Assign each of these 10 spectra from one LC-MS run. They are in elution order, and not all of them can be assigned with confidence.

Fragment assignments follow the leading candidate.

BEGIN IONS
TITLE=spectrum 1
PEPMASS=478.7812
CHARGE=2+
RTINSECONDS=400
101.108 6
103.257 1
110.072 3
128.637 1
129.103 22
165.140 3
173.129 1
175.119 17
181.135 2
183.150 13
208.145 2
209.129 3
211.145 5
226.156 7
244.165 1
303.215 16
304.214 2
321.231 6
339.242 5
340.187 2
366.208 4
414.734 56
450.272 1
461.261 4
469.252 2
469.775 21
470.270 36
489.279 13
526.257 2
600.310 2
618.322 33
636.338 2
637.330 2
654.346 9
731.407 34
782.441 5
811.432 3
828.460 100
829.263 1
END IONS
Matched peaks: a1 (101.11); y1 (175.12); int(PI-CO) (183.15); b2-H2O (208.15); b2-NH3 (209.13); int(PI) (211.15); b2 (226.16); y2 (303.22); b3-H2O (321.23); b3 (339.24); int(PIE) (340.19); y6 2+ (366.21); y7 2+ (414.73); b4-H2O (450.27); precursor-H2O 2+ (469.78); precursor-NH3 2+ (470.27); y4 (489.28); y5-H2O (600.31); y5 (618.32); b6-H2O (636.34); b6 (654.35); y6 (731.41); b7 (782.44); y7-NH3 (811.43); y7 (828.46)
Interpretation: KPIEGEKR
How sure: 0.99

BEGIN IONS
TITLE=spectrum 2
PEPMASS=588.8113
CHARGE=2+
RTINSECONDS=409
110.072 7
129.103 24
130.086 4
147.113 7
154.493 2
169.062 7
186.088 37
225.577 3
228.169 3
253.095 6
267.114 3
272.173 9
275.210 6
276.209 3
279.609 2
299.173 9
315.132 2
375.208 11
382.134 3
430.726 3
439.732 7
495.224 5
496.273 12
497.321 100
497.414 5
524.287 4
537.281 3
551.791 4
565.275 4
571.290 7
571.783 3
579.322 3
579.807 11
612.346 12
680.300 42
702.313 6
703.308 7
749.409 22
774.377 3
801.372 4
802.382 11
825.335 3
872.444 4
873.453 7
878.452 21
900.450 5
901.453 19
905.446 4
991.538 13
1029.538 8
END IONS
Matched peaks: Imm-H (110.07); b2-NH3 (169.06); b2 (186.09); int(HD) (253.10); y2 (272.17); b3 (299.17); y6 2+ (375.21); y7-H2O 2+ (430.73); y7 2+ (439.73); int(IEHD) (495.22); y8 2+ (496.27); y4 (497.32); a5 (537.28); y9-NH3 2+ (551.79); b5 (565.28); precursor-H2O 2+ (579.81); y5 (612.35); b6 (680.30); y6 (749.41); y7 (878.45); b8 (905.45); y8 (991.54)
Interpretation: GQIEHDPKPR
How sure: 0.99

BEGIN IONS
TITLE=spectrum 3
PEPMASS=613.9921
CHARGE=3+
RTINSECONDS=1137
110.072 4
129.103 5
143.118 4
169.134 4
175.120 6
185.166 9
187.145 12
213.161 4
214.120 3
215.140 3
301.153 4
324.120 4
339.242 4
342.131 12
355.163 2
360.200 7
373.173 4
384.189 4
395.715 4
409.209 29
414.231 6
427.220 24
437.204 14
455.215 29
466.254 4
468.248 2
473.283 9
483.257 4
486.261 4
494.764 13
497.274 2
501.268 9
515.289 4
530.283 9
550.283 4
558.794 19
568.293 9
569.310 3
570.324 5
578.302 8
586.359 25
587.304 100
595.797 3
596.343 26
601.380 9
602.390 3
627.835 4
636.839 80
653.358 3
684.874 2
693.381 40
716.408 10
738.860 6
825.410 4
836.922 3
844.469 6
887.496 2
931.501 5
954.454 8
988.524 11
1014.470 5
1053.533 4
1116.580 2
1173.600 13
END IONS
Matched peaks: y1 (175.12); int(IV-CO) (185.17); int(TI-CO) (187.15); int(IV) (213.16); int(VGG) (214.12); int(TI) (215.14); b3-H2O (324.12); b3 (342.13); y3 (360.20); a4 (427.22); b4-H2O (437.20); b4 (455.22); y8 2+ (466.25); y4 (473.28); y9 2+ (494.76); y10 2+ (530.28); y11 2+ (558.79); y12-H2O 2+ (578.30); y12 2+ (587.30); y5 (601.38); y13-H2O 2+ (627.84); y13 2+ (636.84); y14-NH3 2+ (684.87); y14 2+ (693.38); y6 (716.41); y7 (844.47); y8 (931.50); y9 (988.52); y11 (1116.58); y12 (1173.60)
Interpretation: [-18.0106]-EETIIVGGAGSQDKINAR
How sure: 0.70

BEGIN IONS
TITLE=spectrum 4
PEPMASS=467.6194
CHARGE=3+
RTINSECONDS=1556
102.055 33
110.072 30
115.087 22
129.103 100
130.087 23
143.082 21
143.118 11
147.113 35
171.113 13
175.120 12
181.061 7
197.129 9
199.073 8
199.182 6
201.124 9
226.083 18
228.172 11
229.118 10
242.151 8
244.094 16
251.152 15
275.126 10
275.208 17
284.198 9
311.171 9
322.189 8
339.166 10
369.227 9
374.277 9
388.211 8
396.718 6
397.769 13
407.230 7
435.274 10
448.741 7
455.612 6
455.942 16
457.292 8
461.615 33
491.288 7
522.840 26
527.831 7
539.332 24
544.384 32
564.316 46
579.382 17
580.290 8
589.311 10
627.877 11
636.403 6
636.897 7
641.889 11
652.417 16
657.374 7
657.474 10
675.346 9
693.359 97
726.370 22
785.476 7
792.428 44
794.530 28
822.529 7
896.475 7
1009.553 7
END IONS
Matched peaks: a1 (102.06); Imm-H (110.07); y1-H2O (129.10); y1-NH3 (130.09); y1 (147.11); b2-H2O (226.08); b2 (244.09); y2 (275.21); int(IGI) (284.20); b3-H2O (339.17); y3 (374.28); int(IHH) (388.21); y7 2+ (397.77); b8-H2O 2+ (448.74); precursor-H2O 3+ (461.62); y9 2+ (522.84); y5 (544.38); y10 2+ (579.38); b5-H2O (589.31); b11 2+ (627.88); y11 2+ (636.40); y6 (657.47); b6-H2O (726.37); y7 (794.53); b8-H2O (896.48); b9-H2O (1009.55)
Interpretation: ENLIHHIGIVKK
How sure: 0.99

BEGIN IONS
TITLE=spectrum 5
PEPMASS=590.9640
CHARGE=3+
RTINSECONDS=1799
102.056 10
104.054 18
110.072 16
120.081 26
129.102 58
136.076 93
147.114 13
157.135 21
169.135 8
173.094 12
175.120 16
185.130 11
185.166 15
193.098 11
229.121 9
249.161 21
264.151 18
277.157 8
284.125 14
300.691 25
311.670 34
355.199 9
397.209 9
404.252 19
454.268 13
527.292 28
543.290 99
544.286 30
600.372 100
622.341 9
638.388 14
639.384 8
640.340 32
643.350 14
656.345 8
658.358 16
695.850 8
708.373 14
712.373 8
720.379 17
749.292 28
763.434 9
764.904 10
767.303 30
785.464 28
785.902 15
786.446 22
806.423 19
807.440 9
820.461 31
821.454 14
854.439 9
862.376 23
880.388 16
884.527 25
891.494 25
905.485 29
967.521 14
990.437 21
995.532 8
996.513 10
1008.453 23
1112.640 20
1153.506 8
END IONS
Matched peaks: a1 (102.06); Imm-M (104.05); y1-H2O (129.10); Imm-Y (136.08); y1 (147.11); a2 (173.09); y6 2+ (300.69); int(PVTG) (355.20); y4 (404.25); int(PVTGV) (454.27); y6 (600.37); y13 2+ (656.35); y14 2+ (720.38); b7-H2O (749.29); y7 (763.43); b7 (767.30); y15 2+ (785.90); y8 (820.46); b8-H2O (862.38); b8 (880.39); y9 (891.49); b10-H2O (990.44); b10 (1008.45); b11-H2O (1153.51)
Interpretation: EAMQEGVLAGYPVTGVK, carrying a sodium ion in place of a proton (+21.982 Da) at an undetermined site
How sure: 0.90

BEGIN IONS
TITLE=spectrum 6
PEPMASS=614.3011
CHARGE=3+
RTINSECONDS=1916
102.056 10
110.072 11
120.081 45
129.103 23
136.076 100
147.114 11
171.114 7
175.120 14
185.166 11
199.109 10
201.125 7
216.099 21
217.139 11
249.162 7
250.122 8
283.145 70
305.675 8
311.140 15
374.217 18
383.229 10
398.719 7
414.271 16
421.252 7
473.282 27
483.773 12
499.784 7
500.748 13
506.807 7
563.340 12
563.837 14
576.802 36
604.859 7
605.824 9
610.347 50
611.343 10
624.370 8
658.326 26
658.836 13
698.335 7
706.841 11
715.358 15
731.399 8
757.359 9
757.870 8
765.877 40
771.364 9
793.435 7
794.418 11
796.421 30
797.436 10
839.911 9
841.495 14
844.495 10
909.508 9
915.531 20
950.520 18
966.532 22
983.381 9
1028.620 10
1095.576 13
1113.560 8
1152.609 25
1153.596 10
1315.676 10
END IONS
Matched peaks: Imm-E (102.06); Imm-H (110.07); Imm-F (120.08); Imm-Y (136.08); int(GL) (171.11); y1 (175.12); int(TN) (216.10); a2 (283.15); y5 2+ (305.68); b2 (311.14); y3 (374.22); y6 2+ (398.72); y4 (473.28); y8 2+ (483.77); y10 2+ (576.80); y5 (610.35); y11 2+ (658.33); y12-NH3 2+ (706.84); y12 2+ (715.36); y13-NH3 2+ (757.36); y13 2+ (765.88); y6 (796.42); y7 (909.51); y8 (966.53); y9 (1095.58); y10 (1152.61); y11 (1315.68)
Interpretation: YFTNYGEGLWHVAQR
How sure: 0.99

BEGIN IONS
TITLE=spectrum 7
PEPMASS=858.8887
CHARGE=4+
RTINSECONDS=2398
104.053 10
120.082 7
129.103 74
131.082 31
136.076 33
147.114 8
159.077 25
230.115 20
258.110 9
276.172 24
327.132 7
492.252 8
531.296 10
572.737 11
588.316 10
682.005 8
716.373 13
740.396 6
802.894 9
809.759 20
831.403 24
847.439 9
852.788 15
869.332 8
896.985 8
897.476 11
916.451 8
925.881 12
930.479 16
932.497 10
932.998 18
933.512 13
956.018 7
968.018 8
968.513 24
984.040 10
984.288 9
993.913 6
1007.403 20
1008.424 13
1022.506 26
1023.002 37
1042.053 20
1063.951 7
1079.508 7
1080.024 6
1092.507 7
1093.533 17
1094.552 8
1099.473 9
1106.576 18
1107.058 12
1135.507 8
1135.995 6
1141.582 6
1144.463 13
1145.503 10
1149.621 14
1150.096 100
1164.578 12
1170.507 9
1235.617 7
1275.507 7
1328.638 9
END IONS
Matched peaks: Imm-M (104.05); y1-H2O (129.10); a2 (131.08); Imm-Y (136.08); y1 (147.11); b2 (159.08); b3 (230.12); y4 (531.30); b11 2+ (572.74); y5 (588.32); y6 (716.37); y7 (831.40); b16 2+ (869.33); b17 2+ (925.88); y8 (930.48); b18 2+ (1007.40); y18 2+ (1022.51); y18 2+ isotope (1023.00); b19 2+ (1063.95); y19 2+ (1079.51); y9 (1093.53); b20 2+ (1099.47); b11 (1144.46); y10 (1164.58); b22 2+ (1170.51); y11 (1235.62); b12 (1275.51)
Interpretation: SAAANAEHNYDMNPDNLYIAAAYVDQGPTWK with a sodium ion in place of a proton (+21.982 Da); the site is not settled
How sure: 0.90

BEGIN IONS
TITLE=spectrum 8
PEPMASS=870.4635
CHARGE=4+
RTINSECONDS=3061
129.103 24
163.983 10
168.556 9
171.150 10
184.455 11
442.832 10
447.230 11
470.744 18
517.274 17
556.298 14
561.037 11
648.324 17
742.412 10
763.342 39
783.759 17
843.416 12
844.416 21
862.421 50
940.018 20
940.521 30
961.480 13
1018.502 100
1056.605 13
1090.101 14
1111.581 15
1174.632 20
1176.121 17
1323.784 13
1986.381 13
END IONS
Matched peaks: y4 (517.27); b11 2+ (556.30); y5 (648.32); y6 (763.34); b8 (844.42); y7 (862.42); b18 2+ (940.02); b18 2+ isotope (940.52); y8 (961.48); y9 (1018.50); b11 (1111.58); b24 2+ (1174.63); y23-NH3 2+ (1176.12)
Interpretation: KVN[+0.9840]GESLDPVALVEKLNALGGANGIGVVDMVENR
How sure: 0.75

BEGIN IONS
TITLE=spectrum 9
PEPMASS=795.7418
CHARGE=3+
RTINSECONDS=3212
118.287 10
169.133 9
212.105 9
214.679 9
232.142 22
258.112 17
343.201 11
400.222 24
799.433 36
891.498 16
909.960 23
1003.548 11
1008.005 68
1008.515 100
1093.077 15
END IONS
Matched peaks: y2 (232.14); b3 (258.11); y7 2+ (400.22); y7 (799.43); y16 2+ (909.96); y9 (1003.55); y18 2+ (1008.01); y18 2+ isotope (1008.52); y20 2+ (1093.08)
Interpretation: EAGLPVTYISEVTGFPEILDGR with a sodium ion in place of a proton (+21.982 Da) (unlocalised)
How sure: 0.40

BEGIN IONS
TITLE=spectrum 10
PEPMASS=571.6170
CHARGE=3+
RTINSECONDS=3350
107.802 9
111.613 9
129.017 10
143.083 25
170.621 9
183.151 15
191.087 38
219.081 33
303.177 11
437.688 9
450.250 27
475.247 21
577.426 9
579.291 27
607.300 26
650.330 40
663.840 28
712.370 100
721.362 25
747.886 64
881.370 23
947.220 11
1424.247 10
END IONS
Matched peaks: int(AA) (143.08); a2 (191.09); b2 (219.08); y3 (303.18); y4 (450.25); y13 3+ (475.25); y5 (579.29); y11 2+ (607.30); y6 (650.33); y12 2+ (663.84); y13 2+ (712.37); y7 (721.36); y14 2+ (747.89)
Interpretation: SMAPIIDELAAEFAGR plus a sodium ion in place of a proton (+21.982 Da), site not determined
How sure: 0.90

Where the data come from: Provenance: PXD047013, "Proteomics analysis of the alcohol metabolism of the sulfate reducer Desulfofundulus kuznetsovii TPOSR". Origin (species): Desulfofundulus sp. TPOSR. Experimental condition: strain: TPOSR (DSM 110707); genome: GCF_011393055.1; material: cells; treatment: lactate (20 mM) as electron donor; time: mid-exponential phase. Proteolysis was carried out with trypsin. Instrument = Orbitrap Exploris 480; fragmentation = HCD.